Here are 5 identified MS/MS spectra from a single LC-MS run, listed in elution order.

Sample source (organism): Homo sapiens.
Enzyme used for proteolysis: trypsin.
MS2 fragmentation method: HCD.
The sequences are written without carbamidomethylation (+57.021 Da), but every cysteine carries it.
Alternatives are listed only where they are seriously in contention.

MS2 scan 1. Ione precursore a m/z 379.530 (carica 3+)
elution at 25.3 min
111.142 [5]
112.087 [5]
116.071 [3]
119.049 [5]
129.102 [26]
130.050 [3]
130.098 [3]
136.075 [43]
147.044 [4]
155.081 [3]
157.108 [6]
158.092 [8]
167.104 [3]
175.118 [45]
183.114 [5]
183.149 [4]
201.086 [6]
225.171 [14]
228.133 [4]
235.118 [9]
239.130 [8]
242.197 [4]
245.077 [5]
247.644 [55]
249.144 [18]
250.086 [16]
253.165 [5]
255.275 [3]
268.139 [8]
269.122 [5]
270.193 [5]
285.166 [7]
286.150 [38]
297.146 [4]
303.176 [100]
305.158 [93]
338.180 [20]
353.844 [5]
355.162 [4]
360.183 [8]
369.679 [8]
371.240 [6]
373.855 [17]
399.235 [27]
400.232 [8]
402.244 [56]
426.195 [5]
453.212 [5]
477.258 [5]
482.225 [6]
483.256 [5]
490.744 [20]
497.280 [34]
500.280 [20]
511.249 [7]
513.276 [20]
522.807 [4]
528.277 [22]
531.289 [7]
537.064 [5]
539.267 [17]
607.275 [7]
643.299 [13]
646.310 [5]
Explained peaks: y1 = 175.118; y2 = 338.180; y3^2 = 247.644; y4^2 = 305.158; y5^2 = 369.679; y7^2 = 490.744; b2 = 270.193; b3 = 399.235; b4 = 528.277; b5 = 643.299; y1-H2O = 157.108; y1-NH3 = 158.092; y3-NH3 = 477.258; y3-NH3^2 = 239.130; y7-NH3^2 = 482.225; b2-NH3 = 253.165; b4-NH3 = 511.249; a2 = 242.197; a3 = 371.240; a4 = 500.280; prec-NH3^3 = 373.855; internal ED = 245.077; imm R-NH3 = 112.087; imm Y = 136.075
Candidates:
1) RLEEDRYR | 0.99
Intensity explained: 48%; Source protein: Centrosome and spindle pole-associated protein 1 (CSPP1, Q1MSJ5); Observed mass: 1135.568 Da

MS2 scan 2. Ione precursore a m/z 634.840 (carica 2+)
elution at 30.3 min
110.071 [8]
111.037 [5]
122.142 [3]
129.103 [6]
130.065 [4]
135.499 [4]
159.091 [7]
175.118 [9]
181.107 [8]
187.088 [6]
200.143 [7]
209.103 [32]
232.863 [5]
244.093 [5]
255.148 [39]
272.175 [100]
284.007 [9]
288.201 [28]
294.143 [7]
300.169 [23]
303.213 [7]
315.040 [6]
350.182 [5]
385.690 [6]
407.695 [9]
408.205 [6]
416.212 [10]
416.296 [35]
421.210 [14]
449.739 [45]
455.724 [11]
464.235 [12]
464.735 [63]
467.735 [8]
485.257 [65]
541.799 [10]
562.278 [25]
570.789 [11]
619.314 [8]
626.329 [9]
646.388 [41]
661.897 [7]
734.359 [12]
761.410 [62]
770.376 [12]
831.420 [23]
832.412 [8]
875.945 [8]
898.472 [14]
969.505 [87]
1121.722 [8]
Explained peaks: y2 = 303.213; y3 = 416.296; y5 = 646.388; y6 = 761.410; y7 = 898.472; y7^2 = 449.739; y8 = 969.505; y8^2 = 485.257; y9^2 = 541.799; b2 = 300.169; y1-H2O = 129.103; a2 = 272.175; prec-NH3^2 = 626.329; internal AH-CO = 181.107; internal AH = 209.103; imm H = 110.071; imm W = 159.091
Candidates:
1) WIAHDTEIRK | 0.99
Intensity explained: 58%; Source protein: Gigaxonin (GAN, Q9H2C0); Observed mass: 1267.665 Da

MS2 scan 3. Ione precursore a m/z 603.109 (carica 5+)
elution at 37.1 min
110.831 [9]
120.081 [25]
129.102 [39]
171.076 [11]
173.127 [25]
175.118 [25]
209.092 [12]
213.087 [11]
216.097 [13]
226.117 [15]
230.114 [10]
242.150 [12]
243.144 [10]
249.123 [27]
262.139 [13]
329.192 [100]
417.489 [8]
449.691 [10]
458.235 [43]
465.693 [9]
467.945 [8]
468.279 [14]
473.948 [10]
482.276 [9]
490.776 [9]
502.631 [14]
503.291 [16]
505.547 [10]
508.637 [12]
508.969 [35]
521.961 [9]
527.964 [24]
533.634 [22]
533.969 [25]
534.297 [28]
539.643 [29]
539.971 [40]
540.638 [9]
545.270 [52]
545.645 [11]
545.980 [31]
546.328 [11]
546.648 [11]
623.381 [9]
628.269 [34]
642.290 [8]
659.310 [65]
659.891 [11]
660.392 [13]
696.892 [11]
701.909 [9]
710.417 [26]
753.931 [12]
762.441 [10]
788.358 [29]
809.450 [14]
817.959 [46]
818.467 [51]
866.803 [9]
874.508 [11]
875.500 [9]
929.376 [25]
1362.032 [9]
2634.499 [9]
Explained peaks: y1 = 175.118; y3 = 329.192; y4 = 458.235; y5 = 545.270; y6 = 659.310; y7 = 788.358; b2 = 243.144; b12^2 = 659.891; b13^2 = 710.417; b13^3 = 473.948; b14^2 = 753.931; b15^2 = 817.959; b15^3 = 545.645; b16^2 = 874.508; y6-NH3 = 642.290; y8-H2O^2 = 465.693; b2-NH3 = 226.117; b13-NH3^2 = 701.909; b15-NH3^2 = 809.450; b12^2 iso1 = 660.392; b15^2 iso1 = 818.467
Candidates:
1) NKKPIGQVKPDLTSQIQTSCENSEGPR | 0.90
Intensity explained: 44%; Source protein: Centrosome and spindle pole-associated protein 1 (CSPP1, Q1MSJ5); Observed mass: 3010.509 Da

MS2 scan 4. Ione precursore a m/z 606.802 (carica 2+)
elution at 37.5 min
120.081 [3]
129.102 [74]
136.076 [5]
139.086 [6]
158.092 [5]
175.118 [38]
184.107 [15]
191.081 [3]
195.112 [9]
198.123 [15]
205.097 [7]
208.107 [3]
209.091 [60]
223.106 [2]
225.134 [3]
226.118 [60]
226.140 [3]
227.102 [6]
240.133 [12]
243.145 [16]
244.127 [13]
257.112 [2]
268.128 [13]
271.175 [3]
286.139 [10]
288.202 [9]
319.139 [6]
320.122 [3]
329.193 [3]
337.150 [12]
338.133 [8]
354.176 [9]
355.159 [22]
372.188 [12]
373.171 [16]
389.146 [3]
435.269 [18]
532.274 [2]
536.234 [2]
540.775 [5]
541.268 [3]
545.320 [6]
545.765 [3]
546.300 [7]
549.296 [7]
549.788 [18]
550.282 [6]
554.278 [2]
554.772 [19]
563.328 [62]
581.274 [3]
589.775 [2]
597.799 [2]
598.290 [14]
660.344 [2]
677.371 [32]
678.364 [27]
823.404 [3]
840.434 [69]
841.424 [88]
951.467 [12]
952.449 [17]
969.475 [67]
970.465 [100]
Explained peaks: y1 = 175.118; y2 = 288.202; y3 = 435.269; y4 = 563.328; y5 = 677.371; y6 = 840.434; y7 = 969.475; b2 = 244.127; b3 = 373.171; b4 = 536.234; y1-NH3 = 158.092; y2-NH3 = 271.175; y4-H2O = 545.320; y4-NH3 = 546.300; y5-NH3 = 660.344; y6-NH3 = 823.404; y7-H2O = 951.467; y7-NH3 = 952.449; y8-NH3^2 = 540.775; b2-H2O = 226.118; b2-NH3 = 227.102; b3-H2O = 355.159; prec-H2O^2 = 597.799; prec-NH3^2 = 598.290; imm F = 120.081; imm Y = 136.076
Candidates:
1) N[Deamidated]KEYNQFLR | 0.98
Intensity explained: 46%; Source protein: Centrosome and spindle pole-associated protein 1 (CSPP1, Q1MSJ5); Observed mass: 1211.589 Da

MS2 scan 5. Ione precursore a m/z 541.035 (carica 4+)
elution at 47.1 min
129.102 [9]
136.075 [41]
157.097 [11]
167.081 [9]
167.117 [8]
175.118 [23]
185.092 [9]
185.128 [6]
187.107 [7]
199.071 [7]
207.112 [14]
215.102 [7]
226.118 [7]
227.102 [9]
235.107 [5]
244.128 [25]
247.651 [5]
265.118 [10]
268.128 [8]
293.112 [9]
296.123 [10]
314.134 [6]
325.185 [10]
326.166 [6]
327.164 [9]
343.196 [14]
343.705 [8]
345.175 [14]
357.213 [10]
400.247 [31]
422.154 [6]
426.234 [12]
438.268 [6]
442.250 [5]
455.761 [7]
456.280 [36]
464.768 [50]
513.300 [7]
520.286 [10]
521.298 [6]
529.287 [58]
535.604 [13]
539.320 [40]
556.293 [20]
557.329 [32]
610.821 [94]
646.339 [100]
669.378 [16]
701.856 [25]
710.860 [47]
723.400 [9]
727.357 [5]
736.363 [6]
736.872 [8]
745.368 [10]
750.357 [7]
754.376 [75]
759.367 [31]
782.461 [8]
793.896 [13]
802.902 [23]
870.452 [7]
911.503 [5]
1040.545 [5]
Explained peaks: y1 = 175.118; y5^2 = 343.705; y6^2 = 400.247; y7^2 = 464.768; y8^2 = 529.287; y9^2 = 610.821; y10^2 = 646.339; y11^2 = 710.860; y12^2 = 754.376; y13^2 = 802.902; y13^3 = 535.604; b2 = 244.128; b3 = 343.196; b4 = 456.280; b5 = 557.329; b8 = 870.452; y3-NH3 = 442.250; y4-NH3 = 556.293; y5-NH3 = 669.378; y6-NH3 = 782.461; y7-NH3 = 911.503; y7-H2O^2 = 455.761; y8-NH3 = 1040.545; y8-H2O^2 = 520.286; y11-H2O^2 = 701.856; y12-H2O^2 = 745.368; y13-H2O^2 = 793.896; b2-H2O = 226.118; b2-NH3 = 227.102; b3-H2O = 325.185; b3-NH3 = 326.166; b4-H2O = 438.268; b5-H2O = 539.320; b7-H2O = 723.400; internal PS-CO = 157.097; internal PS-H2O = 167.081; internal PS = 185.092; internal DV-CO = 187.107; internal AY-CO = 207.112; internal DV = 215.102; internal AY = 235.107; internal YE-CO = 265.118; internal YE = 293.112; internal PSE-H2O = 296.123; internal PSE = 314.134; internal YEE = 422.154; imm Y = 136.075
Candidates:
1) KDVLTPSEAYEELLNQRR | 0.99
Intensity explained: 86%; Source protein: Centrosome and spindle pole-associated protein 1 (CSPP1, Q1MSJ5); Observed mass: 2160.111 Da